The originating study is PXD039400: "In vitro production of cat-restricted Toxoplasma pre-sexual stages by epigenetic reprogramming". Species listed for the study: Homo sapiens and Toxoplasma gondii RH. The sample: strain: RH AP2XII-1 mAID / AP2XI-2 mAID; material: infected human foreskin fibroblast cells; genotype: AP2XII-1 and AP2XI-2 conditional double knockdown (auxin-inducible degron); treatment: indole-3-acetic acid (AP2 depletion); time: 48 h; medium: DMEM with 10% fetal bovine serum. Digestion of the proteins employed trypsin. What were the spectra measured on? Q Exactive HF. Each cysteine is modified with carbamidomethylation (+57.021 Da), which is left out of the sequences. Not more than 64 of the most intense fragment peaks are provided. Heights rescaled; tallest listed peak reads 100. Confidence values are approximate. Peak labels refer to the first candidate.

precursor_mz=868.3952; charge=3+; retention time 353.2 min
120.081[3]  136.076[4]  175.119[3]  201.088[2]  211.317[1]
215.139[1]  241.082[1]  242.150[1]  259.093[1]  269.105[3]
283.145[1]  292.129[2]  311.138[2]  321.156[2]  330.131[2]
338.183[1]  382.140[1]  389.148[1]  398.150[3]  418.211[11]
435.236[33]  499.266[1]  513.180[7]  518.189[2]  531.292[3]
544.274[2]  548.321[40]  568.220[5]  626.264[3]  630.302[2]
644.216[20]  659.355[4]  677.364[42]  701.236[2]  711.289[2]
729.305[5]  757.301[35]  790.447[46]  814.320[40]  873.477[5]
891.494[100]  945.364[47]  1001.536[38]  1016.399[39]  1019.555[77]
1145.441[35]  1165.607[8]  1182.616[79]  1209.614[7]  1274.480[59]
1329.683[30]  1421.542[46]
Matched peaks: 891.494 y7 | 1182.616 y9 | 1019.555 y8 | 1274.480 b11 | 945.364 b8 | 1421.542 b12 | 790.447 y6 | 677.364 y5 | 548.321 y4 | 814.320 b7 | 1016.399 b9 | 1001.536 y8-H2O | 757.301 b6 | 1145.441 b10 | 435.236 y3 | 1329.683 y10 | 644.216 b5 | 418.211 y3-NH3 | 513.180 b4 | 729.305 a6 | 873.477 y7-H2O | 136.076 Imm-Y | 659.355 y5-H2O | 120.081 Imm-F | 175.119 y1 | 531.292 y4-NH3 | 269.105 b2 | 398.150 b3 | 201.088 internal-AE | 292.129 internal-YQ | 330.131 internal-AEE | 321.156 y2-NH3 | 311.138 internal-FY | 389.148 internal-GMAE | 241.082 internal-EE-H2O | 259.093 internal-EE | 338.183 y2 | 215.139 internal-TL | 283.145 internal-FY-CO
Best candidate: MHEDMIGMAEEFYQTLELPYR
How sure: 0.99
Mods: none
Chemical formula: C115H171N27O36S3
Theoretical neutral mass: 2602.1542 Da
Share of listed intensity explained: 96%
Bonds covered: 19 of 20
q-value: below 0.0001
Protein match: serine--tRNA ligase (BN1205_000670, B6KHT7)
Location: 336-356
Taxon: Toxoplasma gondii
Measured neutral mass: 2602.164 Da